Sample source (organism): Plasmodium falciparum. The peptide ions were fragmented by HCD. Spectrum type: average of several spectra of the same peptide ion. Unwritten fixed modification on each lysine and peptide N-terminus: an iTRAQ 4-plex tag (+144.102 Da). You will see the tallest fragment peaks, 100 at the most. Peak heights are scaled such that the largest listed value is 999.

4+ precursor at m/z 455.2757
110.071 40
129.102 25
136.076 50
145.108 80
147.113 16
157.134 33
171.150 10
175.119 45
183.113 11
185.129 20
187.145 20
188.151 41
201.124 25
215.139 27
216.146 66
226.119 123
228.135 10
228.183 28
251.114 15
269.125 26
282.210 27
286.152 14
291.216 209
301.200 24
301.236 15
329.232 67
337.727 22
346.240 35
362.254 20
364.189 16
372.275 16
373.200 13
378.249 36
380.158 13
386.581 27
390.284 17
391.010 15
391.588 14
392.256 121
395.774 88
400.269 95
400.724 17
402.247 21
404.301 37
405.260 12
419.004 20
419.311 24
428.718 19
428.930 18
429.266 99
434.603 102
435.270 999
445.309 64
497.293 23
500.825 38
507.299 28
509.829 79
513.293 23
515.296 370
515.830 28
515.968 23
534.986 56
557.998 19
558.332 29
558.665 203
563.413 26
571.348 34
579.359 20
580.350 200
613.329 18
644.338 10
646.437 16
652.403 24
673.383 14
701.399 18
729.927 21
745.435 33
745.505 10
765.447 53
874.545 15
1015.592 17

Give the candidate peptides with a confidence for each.
1) ALADEREVVQKK | 99%

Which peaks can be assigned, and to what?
{"435.270": "y8 3+", "515.296": "b4", "291.216": "y1", "392.256": "y7 3+", "400.269": "b3", "395.774": "y4 2+", "145.108": "intact tag", "509.829": "y6 2+", "329.232": "b2", "216.146": "b1", "445.309": "y5 2+", "534.986": "y11 3+", "188.151": "a1", "500.825": "y6-H2O 2+", "346.240": "y3 2+", "745.435": "y10 2+", "157.134": "internal LA-CO", "282.210": "y2 2+", "563.413": "y2", "652.403": "y8 2+", "497.293": "y10 3+", "337.727": "y3-NH3 2+", "185.129": "internal LA", "701.399": "y9-NH3 2+", "400.724": "b6 2+", "372.275": "a3", "301.236": "a2", "286.152": "internal ER", "228.135": "internal VQ", "644.338": "b5"}

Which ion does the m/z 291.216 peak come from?
The ion y1 gives the peak at m/z 291.216; it corresponds to the last residue (K), charge 1+.

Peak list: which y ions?
y1, y2, y3, y4, y5, y6, y7, y8, y10 and y11.